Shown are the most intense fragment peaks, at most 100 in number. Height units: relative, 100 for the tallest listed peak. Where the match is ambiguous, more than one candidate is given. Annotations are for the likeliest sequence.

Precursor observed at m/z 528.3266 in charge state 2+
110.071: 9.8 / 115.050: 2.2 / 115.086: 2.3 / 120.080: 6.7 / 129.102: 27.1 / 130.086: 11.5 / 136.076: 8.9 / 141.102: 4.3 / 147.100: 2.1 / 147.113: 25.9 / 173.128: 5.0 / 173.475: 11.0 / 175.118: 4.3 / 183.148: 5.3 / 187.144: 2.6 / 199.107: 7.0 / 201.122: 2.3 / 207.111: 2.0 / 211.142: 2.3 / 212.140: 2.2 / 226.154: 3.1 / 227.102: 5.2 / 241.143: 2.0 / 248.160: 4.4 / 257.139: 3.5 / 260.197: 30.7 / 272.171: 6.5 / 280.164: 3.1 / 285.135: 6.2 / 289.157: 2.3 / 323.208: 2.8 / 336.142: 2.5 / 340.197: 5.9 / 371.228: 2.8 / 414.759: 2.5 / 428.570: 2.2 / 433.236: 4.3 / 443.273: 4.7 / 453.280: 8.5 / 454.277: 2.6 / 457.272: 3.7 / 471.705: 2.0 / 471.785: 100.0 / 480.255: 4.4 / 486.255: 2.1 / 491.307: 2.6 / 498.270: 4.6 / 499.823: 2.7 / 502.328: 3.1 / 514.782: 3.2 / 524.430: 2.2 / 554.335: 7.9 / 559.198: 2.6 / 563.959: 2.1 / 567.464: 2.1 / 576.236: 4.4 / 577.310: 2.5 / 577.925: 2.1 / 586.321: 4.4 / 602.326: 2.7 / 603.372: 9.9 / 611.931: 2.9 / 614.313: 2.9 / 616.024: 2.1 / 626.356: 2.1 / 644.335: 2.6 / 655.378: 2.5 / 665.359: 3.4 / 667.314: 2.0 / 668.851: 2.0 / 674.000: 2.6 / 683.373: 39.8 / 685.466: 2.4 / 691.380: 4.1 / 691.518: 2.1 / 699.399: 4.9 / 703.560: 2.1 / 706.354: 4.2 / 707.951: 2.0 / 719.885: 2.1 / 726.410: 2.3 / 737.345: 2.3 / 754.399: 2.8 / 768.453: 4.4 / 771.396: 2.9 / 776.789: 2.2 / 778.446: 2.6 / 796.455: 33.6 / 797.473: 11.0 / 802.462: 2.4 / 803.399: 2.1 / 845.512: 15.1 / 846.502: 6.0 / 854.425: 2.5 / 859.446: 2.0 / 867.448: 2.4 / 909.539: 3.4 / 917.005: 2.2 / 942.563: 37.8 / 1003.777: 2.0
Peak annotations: 147.113: y1+ +K | 260.197: y2+ +I | 502.328: y4+ +IE | 603.372: y5+ +T | 845.512: y6+ +K[+114.0429] | 942.563: y7+ +P | 471.785: y7++ | 211.142: b2+ +IP | 453.280: b3+ +K[+114.0429] | 554.335: b4+ +T | 796.455: b6+ +IE | 909.539: b7+ +I | 129.102: y1-H2O+ | 130.086: y1-NH3+ | 371.228: y3-H2O+ | 778.446: b6-H2O+ | 183.148: a2+ | 340.197: int. PK[+114.0429] | 586.321: int. K[+114.0429]TIE | 683.373: int. PK[+114.0429]TIE
Ranked matches:
* IPK[+114.0429]TIEIK - 99%
Molecular formula: C48H86N12O14 | Monoisotopic mass: 1054.6386 Da | Precursor mass error: +0.0 ppm | Intensity explained: 58% | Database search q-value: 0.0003

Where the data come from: The specimen is from Mus musculus. The sample: material: liver tissue; health: hepatocellular carcinoma. Digest: trypsin. Spectra were recorded on Orbitrap Fusion using HCD fragmentation.